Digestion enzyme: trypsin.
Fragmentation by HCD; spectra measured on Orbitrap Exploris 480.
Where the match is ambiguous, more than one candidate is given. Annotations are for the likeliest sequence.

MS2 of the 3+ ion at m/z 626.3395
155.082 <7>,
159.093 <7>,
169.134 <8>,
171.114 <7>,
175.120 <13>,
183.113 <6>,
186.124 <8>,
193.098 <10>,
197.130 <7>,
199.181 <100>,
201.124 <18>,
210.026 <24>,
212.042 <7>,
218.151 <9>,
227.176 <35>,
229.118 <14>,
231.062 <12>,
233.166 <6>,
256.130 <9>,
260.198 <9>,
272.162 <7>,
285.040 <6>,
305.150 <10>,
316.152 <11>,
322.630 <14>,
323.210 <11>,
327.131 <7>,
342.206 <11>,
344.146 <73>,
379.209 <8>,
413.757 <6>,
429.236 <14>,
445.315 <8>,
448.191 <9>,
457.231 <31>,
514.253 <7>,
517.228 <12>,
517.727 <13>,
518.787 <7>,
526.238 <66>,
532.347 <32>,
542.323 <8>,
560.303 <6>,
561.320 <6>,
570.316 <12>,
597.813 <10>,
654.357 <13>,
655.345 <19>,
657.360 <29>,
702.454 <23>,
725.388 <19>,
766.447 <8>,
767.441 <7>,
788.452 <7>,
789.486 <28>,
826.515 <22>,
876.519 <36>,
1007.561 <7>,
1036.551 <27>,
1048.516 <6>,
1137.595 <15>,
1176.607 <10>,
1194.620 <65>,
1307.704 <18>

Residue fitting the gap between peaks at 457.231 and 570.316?
They sit 113.085 apart, and that matches leucine or isoleucine (L/I) (residue mass 113.084).

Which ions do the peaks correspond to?
260.198 -> y2, 445.315 -> y3, 532.347 -> y4, 702.454 -> y6, 789.486 -> y7, 876.519 -> y8, 1036.551 -> y9, 1137.595 -> y10, 1194.620 -> y11, 597.813 -> y11(2+), 1307.704 -> y12, 654.357 -> y12(2+), 227.176 -> b2, 342.206 -> b3, 457.231 -> b4, 570.316 -> b5, 560.303 -> y10-H2O(2+), 1176.607 -> y11-H2O, 199.181 -> a2, 429.236 -> a4, 542.323 -> a5, 171.114 -> int. LG, 183.113 -> int. IS-H2O, 201.124 -> int. IS, 229.118 -> int. LD, 231.062 -> int. DD, 272.162 -> int. LGT, 344.146 -> int. LDD

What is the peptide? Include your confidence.
#1 ILDDILGTC[+57.0215]SSGISK[+57.0215]LK - 85%
#2 ILDDILGTC[+57.0215]SSGISKLK[+57.0215] - 5%

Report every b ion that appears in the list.
b2, b3, b4 and b5.